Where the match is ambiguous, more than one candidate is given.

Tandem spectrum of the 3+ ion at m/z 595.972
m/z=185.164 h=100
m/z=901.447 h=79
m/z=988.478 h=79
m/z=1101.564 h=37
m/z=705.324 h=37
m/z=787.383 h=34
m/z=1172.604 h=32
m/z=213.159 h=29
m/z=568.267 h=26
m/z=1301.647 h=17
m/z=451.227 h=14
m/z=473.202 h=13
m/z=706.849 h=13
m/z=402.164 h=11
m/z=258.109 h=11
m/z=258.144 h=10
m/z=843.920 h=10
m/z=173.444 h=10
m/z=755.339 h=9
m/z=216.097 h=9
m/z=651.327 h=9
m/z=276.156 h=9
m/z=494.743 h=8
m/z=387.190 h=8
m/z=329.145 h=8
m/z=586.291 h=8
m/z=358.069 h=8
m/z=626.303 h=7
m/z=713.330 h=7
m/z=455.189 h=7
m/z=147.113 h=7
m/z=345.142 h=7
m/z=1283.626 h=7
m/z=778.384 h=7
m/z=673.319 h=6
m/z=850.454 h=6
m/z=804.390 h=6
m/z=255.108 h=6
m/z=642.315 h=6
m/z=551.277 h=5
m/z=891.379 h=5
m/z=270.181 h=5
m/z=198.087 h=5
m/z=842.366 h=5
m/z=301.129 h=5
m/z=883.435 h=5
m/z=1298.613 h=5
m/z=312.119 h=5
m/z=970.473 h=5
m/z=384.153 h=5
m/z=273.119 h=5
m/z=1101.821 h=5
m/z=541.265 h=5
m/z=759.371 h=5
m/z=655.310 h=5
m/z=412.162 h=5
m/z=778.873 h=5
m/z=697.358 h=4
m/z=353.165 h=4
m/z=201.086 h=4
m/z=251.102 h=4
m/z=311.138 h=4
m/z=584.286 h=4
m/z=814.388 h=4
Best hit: VLGSQEALSPVHYEEK, 99%
Mods: none; Molecular formula: C79H124N20O27; Species: Mus musculus; Observed mass: 1784.894 Da; Residues whose order the peaks leave open: S4-Q5, Y13-E14
Marked peaks: 147.113 is y1 | 276.156 is y2 | 568.267 is y4 | 705.324 is y5 | 353.165 is y5++ | 804.390 is y6 | 901.447 is y7 | 451.227 is y7++ | 988.478 is y8 | 494.743 is y8++ | 1101.564 is y9 | 551.277 is y9++ | 1172.604 is y10 | 1301.647 is y11 | 651.327 is y11++ | 787.383 is y14++ | 843.920 is y15++ | 213.159 is b2 | 270.181 is b3 | 258.144 is y2-H2O | 387.190 is y3-H2O | 883.435 is y7-H2O | 970.473 is y8-H2O | 1283.626 is y11-H2O | 642.315 is y11-H2O++ | 706.849 is y12-NH3++ | 778.384 is y14-H2O++ | 778.873 is y14-NH3++ | 185.164 is a2 | 198.087 is internal-SQ-H2O | 201.086 is internal-EA | 216.097 is internal-SQ | 255.108 is internal-GSQ-H2O | 258.109 is internal-QE | 273.119 is internal-GSQ | 301.129 is internal-HY | 311.138 is internal-QEA-H2O | 329.145 is internal-QEA | 345.142 is internal-SQE | 402.164 is internal-GSQE | 755.339 is internal-PVHYEE

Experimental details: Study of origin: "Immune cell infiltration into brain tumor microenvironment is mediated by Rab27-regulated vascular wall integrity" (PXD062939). The sample was obtained from Mus musculus. Sample conditions: genotype: Rab27a/b double heterozygous; time: 3 months of age. Digest: trypsin. Data acquired on Orbitrap Fusion.